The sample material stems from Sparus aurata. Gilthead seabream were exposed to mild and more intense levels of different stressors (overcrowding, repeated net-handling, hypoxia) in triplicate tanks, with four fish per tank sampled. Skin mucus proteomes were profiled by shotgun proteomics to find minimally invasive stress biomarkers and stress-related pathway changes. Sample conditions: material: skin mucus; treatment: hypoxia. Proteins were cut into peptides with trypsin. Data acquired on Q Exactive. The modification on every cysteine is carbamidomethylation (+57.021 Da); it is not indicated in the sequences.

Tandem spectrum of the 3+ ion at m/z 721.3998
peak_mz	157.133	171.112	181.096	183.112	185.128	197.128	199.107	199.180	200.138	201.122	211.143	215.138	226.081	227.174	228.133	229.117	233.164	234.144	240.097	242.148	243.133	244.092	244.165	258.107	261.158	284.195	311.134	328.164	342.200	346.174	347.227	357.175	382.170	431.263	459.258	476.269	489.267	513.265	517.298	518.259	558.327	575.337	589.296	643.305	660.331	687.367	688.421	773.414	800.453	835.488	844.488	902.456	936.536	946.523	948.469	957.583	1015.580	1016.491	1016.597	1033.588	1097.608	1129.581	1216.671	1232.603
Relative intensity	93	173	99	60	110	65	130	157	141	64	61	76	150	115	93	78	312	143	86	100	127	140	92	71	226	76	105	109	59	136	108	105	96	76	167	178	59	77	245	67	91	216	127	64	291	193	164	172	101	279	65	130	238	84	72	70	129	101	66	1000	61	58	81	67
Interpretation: FLEQAAIENLPTFLVELSK
Estimated confidence: 0.99
PTMs: none
Monoisotopic mass: 2161.1671 Da
Error: +4.9 ppm
Matched intensity: 81%
Bond coverage: 15 of 18
Protein match: Karyopherin (importin) beta 1 (KPNB1, A0A671W3J0)
Position in protein: 24-42
Protein's organism: Sparus aurata
Stretches of unproven order: F1-L2, E3-Q4, S18-K19
Marked peaks: 157.133: int(AI-CO), 171.112: int(PT-CO), 181.096: int(PT-H2O), 183.112: int(LS-H2O), 185.128: int(AI), 199.107: int(PT), 200.138: int(NL-CO), 201.122: int(LS), 211.143: int(LP), 215.138: int(LE-CO), 226.081: int(EN-H2O), 228.133: int(NL), 229.117: int(VE), 233.164: a2, 234.144: y2, 240.097: int(EQ-H2O), 243.133: int(LE), 244.092: int(EN), 258.107: int(EQ), 261.158: b2, 328.164: int(PTF-H2O), 342.200: int(LVE), 346.174: int(PTF), 347.227: y3, 357.175: int(IEN), 459.258: int(LPTF), 476.269: y4, 489.267: int(FLVE), 517.298: y9++, 518.259: b4, 558.327: int(PTFLV), 575.337: y5, 589.296: b5, 643.305: b6-NH3, 660.331: b6, 687.367: int(PTFLVE), 688.421: y6, 773.414: b7, 835.488: y7, 902.456: b8, 936.536: y8, 1015.580: y9-H2O, 1016.491: b9, 1033.588: y9, 1129.581: b10